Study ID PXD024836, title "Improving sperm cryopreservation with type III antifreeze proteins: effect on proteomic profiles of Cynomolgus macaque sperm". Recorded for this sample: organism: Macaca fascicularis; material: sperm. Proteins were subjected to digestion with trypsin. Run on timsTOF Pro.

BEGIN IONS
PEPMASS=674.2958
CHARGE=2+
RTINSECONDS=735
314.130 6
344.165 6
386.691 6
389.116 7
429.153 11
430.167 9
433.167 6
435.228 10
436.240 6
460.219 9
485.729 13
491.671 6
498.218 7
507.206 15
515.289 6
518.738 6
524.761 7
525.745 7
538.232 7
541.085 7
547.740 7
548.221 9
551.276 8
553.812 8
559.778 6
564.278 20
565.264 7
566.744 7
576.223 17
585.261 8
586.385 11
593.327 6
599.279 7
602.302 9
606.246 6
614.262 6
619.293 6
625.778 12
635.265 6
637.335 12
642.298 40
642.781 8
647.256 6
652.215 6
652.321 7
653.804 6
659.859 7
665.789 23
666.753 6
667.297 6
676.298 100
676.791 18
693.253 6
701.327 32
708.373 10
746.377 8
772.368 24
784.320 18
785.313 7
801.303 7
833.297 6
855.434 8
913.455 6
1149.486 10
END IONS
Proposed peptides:
#1 PTDDFAHEM[Oxidation]IR - 99%
Modifications: oxidation on M9
Elemental formula: C57H86N16O20S
Calculated mass: 1346.5925 Da
Share of listed intensity explained: 40%
Cleavages seen: 8 of 10
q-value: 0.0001
Order not shown by the fragments: M9-R11
Assigned peaks: 314.130: b3; 386.691: y6^2+; 429.153: b4; 435.228: y3; 460.219: y7^2+; 564.278: y4; 566.744: y9-17^2+; 576.223: b5; 625.778: y10^2+; 637.335: y5-64; 642.298: precursor-64^2+; 647.256: b6; 665.789: precursor-17^2+; 701.327: y5; 708.373: y6-64; 772.368: y6; 784.320: b7; 855.434: y7-64; 1149.486: y9